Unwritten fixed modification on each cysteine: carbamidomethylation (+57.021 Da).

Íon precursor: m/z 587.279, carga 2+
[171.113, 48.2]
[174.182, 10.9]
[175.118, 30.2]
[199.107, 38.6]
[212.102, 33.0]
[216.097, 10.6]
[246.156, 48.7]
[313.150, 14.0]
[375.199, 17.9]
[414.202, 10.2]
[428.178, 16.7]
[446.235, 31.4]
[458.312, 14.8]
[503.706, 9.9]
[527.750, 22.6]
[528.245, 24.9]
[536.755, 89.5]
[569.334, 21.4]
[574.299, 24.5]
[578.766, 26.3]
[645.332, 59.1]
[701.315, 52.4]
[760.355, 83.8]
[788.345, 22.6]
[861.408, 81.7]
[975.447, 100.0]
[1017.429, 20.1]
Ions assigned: 175.118 y1 +R; 246.156 y2 +A; 375.199 y3 +E; 446.235 y4 +A; 574.299 y5 +Q; 645.332 y6 +A; 760.355 y7 +D; 861.408 y8 +T; 975.447 y9 +N; 536.755 y10^2 +P; 199.107 b2 +TP; 313.150 b3 +N; 414.202 b4 +T; 527.750 y10-H2O^2; 528.245 y10-NH3^2; 171.113 a2; 578.766 precursor-NH3^2; 212.102 int(PN); 216.097 int(NT); 428.178 int(PNTD)
Putative IDs:
1. TPNTDAQAEAR: 99%
PTMs: none
Molecular formula: C46H76N16O20
Share of listed intensity explained: 84%
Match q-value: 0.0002
Protein's organism: Aquifex aeolicus
Observed mass: 1172.543 Da
Peptide ends: one end was not made by the enzyme
Stretches of unproven order: none

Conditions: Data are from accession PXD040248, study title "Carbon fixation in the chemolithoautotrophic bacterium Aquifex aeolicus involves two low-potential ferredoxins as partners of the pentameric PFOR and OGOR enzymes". The sample under study is from Aquifex aeolicus. Conditions of this sample: strain: VF5; material: cells; medium: SME mineral medium with thiosulfate under H2/CO2; time: late exponential phase; extract: total protein extract (5% SDS), S-Trap digestion. Enzymatic digestion was performed using trypsin. The instrument in this experiment was Q Exactive; ions were fragmented by HCD.